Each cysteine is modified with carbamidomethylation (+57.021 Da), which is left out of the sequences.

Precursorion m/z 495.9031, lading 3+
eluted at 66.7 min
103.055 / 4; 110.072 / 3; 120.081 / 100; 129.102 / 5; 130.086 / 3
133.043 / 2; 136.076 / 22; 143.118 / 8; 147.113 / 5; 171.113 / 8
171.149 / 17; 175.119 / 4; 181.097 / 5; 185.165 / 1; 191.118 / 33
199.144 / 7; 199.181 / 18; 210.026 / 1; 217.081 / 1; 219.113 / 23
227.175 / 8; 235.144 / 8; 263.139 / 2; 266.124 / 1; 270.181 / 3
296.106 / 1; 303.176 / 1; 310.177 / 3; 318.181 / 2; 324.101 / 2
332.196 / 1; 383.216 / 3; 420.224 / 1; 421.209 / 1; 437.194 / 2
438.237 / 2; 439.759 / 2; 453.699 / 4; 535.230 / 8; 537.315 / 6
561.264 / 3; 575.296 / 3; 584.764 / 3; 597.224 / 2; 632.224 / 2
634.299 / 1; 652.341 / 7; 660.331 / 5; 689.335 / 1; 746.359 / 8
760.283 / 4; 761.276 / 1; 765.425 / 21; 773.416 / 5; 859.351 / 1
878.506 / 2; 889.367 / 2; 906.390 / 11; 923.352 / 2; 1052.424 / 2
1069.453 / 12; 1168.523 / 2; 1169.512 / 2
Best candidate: FAVVYCGNHQYK, very strong, 99%
Molecular formula: C68H96N18O18S; Precursor error: +0.3 ppm; Bond coverage: 10 of 11; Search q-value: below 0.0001; From protein: Large ribosomal subunit protein bL21m (LtaPh_1407700, A0A640KH80); Position in protein: 22-33; Organism: Leishmania tarentolae
Identified fragments:
m/z 147.113: y1
m/z 310.177: y2
m/z 438.237: y3
m/z 575.296: y4
m/z 689.335: y5
m/z 746.359: y6
m/z 906.390: y7
m/z 453.699: y7^2
m/z 1069.453: y8
m/z 535.230: y8^2
m/z 1168.523: y9
m/z 584.764: y9^2
m/z 634.299: y10^2
m/z 219.113: b2
m/z 318.181: b3
m/z 129.102: y1-18
m/z 130.086: y1-17
m/z 420.224: y3-18
m/z 421.209: y3-17
m/z 889.367: y7-17
m/z 1052.424: y8-17
m/z 191.118: a2
m/z 143.118: int. AV-28
m/z 171.113: int. AV
m/z 171.149: int. VV-28
m/z 199.144: int. VV
m/z 235.144: int. VY-28
m/z 263.139: int. VY
m/z 266.124: int. HQ
m/z 270.181: int. AVV
m/z 296.106: int. YC-28
m/z 324.101: int. YC
m/z 110.072: imm(H)
m/z 120.081: imm(F)
m/z 133.043: imm(C(cam))
m/z 136.076: imm(Y)

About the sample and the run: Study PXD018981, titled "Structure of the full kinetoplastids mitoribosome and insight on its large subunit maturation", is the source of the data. Species listed for the study: Leishmania tarentolae and Trypanosoma cruzi cruzi. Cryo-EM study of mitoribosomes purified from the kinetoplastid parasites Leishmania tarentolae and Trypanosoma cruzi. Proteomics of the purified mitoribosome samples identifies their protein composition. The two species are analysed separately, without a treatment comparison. The digesting enzyme was trypsin. Fragmentation was carried out by HCD, with Q Exactive as the instrument.